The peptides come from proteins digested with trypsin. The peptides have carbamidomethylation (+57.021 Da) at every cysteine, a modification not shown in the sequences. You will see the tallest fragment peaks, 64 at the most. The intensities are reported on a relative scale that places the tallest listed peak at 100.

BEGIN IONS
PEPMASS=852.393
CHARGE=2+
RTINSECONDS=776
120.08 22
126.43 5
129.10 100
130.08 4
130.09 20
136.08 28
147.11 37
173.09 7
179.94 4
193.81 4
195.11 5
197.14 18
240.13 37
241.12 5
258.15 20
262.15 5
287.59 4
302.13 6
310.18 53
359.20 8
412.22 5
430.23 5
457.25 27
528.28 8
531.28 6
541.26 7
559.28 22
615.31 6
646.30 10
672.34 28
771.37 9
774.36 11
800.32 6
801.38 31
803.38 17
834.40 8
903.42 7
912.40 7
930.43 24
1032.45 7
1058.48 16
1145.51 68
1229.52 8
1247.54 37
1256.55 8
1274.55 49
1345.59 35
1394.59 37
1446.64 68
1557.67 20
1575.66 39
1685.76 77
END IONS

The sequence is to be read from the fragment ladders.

Precursor m/z 852.393 at 2+ works out to 1702.771 Da neutral mass.

y series, reading in from the C-terminus, initial value water plus a proton (19.018):
y1 147.11: +128.09 = K
y2 310.18: +163.07 = Y
y3 457.25: +147.07 = F
y4 528.28: +71.03 = A
y5 615.31: +87.03 = S
y6 672.34: +57.03 = G
y7 801.38: +129.04 = E
y8 930.43: +129.05 = E
y9 1058.48: +128.05 = Q
y10 1145.51: +87.03 = S
y11 1274.55: +129.04 = E
y12 1345.59: +71.04 = A
y13 1446.64: +101.05 = T
y14 1575.66: +129.02 = E
How far from the last y ion to MH+? 128.12 = K

Stepping through the b ions from the N-terminus, beginning from a proton (1.007):
b2 258.15: +257.14 = perhaps E + K, or R + T (order unknown)
b3 359.20: +101.05 = T
b4 430.23: +71.03 = A
b5 559.28: +129.05 = E
b6 646.30: +87.02 = S
b7 774.36: +128.06 = Q
b8 903.42: +129.06 = E
b9 1032.45: +129.03 = E
b? 1247.54: +215.09 = perhaps N + T, or Q + S (order unknown)
b? 1394.59: +147.05 = F
b? 1557.67: +163.08 = Y
Last b ion to whole peptide (MH+, less water): 128.10 = K

The match is KETAESQEEGSAFYK (calculated mass 1702.769 Da).

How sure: 99%
Labelled peaks:
| m/z | ion |
|---|---|
| 129.10 | y1-H2O |
| 1446.64 | y13 |
| 1145.51 | y10 |
| 310.18 | y2 |
| 1274.55 | y11 |
| 1575.66 | y14 |
| 1247.54 | b12 |
| 240.13 | b2-H2O |
| 147.11 | y1 |
| 1394.59 | b13 |
| 1345.59 | y12 |
| 801.38 | y7 |
| 136.08 | immonium Y |
| 672.34 | y6 |
| 457.25 | y3 |
| 930.43 | y8 |
| 559.28 | b5 |
| 120.08 | immonium F |
| 1557.67 | b14 |
| 258.15 | b2 |
| 130.09 | y1-NH3 |
| 1058.48 | y9 |
| 774.36 | b7 |
| 646.30 | b6 |
| 1256.55 | y11-H2O |
| 528.28 | y4 |
| 359.20 | b3 |
| 1229.52 | b12-H2O |
| 903.42 | b8 |
| 173.09 | int(TA) |
| 541.26 | b5-H2O |
| 1032.45 | b9 |
| 912.40 | y8-H2O |
| 531.28 | a5 |
| 615.31 | y5 |
| 302.13 | int(ETA) |
| 241.12 | b2-NH3 |
| 430.23 | b4 |
| 412.22 | b4-H2O |